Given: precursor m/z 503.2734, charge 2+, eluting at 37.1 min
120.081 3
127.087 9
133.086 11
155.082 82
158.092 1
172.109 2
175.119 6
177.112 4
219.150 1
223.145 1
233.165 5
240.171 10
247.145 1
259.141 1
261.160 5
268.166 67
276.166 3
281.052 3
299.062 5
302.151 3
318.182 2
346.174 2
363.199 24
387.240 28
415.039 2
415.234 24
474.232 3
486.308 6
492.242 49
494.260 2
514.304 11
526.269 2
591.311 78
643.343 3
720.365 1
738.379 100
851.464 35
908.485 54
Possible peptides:
  PGLFVESTR (0.99)
Mods: none; Molecular formula: C45H72N12O14; Mass error: +3.1 ppm; Share of listed intensity explained: 95%; Bond coverage: 8 of 8; Source protein: Max-like protein X (MLX, Q9UH92); Protein positions: 80-88; Protein's organism: Homo sapiens; Order not fixed by the main ion series: none
Peaks accounted for: 738.379 -> y6, 155.082 -> b2, 591.311 -> y5, 268.166 -> b3, 908.485 -> y8, 492.242 -> y4, 851.464 -> y7, 387.240 -> a4, 363.199 -> y3, 415.234 -> b4, 514.304 -> b5, 240.171 -> a3, 127.087 -> a2, 175.119 -> y1, 486.308 -> a5, 261.160 -> internal LF, 233.165 -> internal LF-CO, 474.232 -> y4-H2O, 276.166 -> y2, 643.343 -> b6, 120.081 -> imm(F), 318.182 -> internal GLF, 346.174 -> y3-NH3, 219.150 -> internal FV-CO, 259.141 -> y2-NH3, 720.365 -> y6-H2O, 247.145 -> internal FV, 158.092 -> y1-NH3

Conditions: The sample was taken from Homo sapiens. Dissociation method: HCD.